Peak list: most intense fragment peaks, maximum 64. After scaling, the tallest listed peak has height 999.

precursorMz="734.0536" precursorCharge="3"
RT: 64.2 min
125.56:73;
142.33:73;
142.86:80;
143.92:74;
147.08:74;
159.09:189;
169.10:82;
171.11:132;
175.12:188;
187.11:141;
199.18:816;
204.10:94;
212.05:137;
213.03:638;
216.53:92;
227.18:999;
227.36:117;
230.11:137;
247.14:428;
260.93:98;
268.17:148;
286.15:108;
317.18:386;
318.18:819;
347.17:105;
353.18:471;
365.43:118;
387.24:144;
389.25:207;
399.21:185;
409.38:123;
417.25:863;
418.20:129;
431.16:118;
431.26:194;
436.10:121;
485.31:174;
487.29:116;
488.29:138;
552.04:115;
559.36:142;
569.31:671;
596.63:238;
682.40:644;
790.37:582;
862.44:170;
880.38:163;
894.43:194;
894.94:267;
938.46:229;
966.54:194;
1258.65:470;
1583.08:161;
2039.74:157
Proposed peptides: {"LLVSPGM[+15.9949]EVYEGQVIGIHSR": 0.90}
PTMs: oxidation on M7; Monoisotopic mass: 2199.1358 Da; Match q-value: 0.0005; Source protein: Large ribosomal subunit assembly factor BipA (bipA, A0A2K8UGC1); Location: 510-529; Measured neutral mass: 2199.139 Da; Order not shown by the fragments: V3-S4, P5-V9, Y10-E11, G12-V14, G16-I17, H18-S19
Fragment assignments:
175.12,y1
199.18,a2
227.18,b2
399.21,y3
431.16,internal PGM[+15.9949]E
569.31,y5
682.40,y6
862.44,y16-CH4SO++
894.43,y16++
894.94,y16++ isotope
966.54,y9
1258.65,y11

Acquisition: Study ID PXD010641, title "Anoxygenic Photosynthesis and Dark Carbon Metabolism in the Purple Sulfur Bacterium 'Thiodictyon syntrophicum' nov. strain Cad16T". The material is from Candidatus Thiodictyon syntrophicum str. Cad16. Experimental condition: strain: Cad16T; genome: GCA_002813775.1; material: cells from in situ dialysis bag culture; medium: autotrophic Pfennig's medium II; setting: Lake Cadagno chemocline, in situ. The proteins underwent trypsin digestion. The instrument in this experiment was Q Exactive; ions were fragmented by HCD.